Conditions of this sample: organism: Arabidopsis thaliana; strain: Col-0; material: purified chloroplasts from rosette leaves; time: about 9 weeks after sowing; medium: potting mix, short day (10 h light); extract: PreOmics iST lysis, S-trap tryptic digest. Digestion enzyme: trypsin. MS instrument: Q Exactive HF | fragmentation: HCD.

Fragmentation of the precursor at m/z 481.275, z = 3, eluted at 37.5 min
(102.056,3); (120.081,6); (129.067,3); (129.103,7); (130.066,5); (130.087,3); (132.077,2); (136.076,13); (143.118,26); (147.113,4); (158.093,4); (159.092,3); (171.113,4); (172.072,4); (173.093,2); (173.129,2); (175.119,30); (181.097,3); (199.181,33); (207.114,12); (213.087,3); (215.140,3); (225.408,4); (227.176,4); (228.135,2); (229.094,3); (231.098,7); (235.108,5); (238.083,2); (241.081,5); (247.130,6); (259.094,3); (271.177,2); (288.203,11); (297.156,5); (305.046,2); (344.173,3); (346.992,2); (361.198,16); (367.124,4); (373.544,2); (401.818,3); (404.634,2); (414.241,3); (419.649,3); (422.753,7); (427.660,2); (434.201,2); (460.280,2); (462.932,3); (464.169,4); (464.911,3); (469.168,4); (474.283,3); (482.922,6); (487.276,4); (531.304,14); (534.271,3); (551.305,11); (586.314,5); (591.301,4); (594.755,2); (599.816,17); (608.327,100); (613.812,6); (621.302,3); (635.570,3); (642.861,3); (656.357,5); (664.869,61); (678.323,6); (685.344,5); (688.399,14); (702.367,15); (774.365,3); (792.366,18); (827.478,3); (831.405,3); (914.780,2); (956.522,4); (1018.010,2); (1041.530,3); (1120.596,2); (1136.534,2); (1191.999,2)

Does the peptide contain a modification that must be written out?
No.

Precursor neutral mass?
Mass (neutral) 1440.803 Da, computed as (m/z − 1.00728) × 3.

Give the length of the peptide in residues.
Its length is 12 residues.

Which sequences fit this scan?
ILNQERPTTTLR 99%

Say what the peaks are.
102.056 (imm. E) | 158.093 (y1-NH3) | 175.119 (y1) | 199.181 (a2) | 215.140 (internal TL) | 227.176 (b2) | 228.135 (internal LN) | 271.177 (y2-NH3) | 288.203 (y2) | 414.241 (y7-NH3 2+) | 422.753 (y7 2+) | 487.276 (y8 2+) | 551.305 (y9 2+) | 599.816 (y10-NH3 2+) | 608.327 (y10 2+) | 656.357 (y11-NH3 2+) | 664.869 (y11 2+) | 688.399 (y6) | 827.478 (y7-NH3) | 956.522 (y8-NH3)

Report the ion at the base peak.
m/z 608.327 = y10 2+; the last 10 residues (NQERPTTTLR), charge 2+.

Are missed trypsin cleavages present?
Missed sites: 0.

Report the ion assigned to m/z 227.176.
m/z 227.176 is due to b2, that is, the first 2 residues (IL), charge 1+.